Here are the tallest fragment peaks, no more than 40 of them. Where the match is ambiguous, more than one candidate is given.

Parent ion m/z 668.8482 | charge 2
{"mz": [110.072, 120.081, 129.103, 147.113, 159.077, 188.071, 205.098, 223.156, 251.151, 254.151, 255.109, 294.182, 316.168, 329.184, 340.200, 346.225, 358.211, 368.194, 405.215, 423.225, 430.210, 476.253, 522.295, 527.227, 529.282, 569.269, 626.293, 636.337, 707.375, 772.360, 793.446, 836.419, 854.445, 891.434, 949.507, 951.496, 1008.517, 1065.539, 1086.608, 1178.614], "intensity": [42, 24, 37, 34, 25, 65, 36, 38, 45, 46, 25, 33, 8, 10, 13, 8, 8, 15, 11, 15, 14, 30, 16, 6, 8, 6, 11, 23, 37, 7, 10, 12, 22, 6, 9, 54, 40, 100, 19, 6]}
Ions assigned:
120.081,immonium F
129.103,y1-H2O
147.113,y1
159.077,b2
254.151,b3-H2O
294.182,y2
316.168,int. PFA
329.184,b4
368.194,b5-H2O
405.215,y3-H2O
423.225,y3
430.210,int. PFAN
476.253,y8^2
522.295,y4
529.282,int. PFANV
636.337,y5
707.375,y6
854.445,y7
951.496,y8
1008.517,y9
1065.539,y10
1178.614,y11
Ranked matches:
1. GTIGGPFANVEFK [0.99]
Molecular formula: C62H93N15O18; Theoretical neutral mass: 1335.6823 Da; Protein: Acyl-CoA synthetase (PF3D7_1238800, Q8I535); Location: 569-581; Species: Plasmodium falciparum; Residues the ladder does not order: G1-T2

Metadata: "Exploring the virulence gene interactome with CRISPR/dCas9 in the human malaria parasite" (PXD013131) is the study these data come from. The sample comes from Plasmodium falciparum 3D7. Recorded for this sample: strain: 3D7. Enzyme: trypsin. The instrument was Q Exactive HF-X, and the fragmentation method was HCD.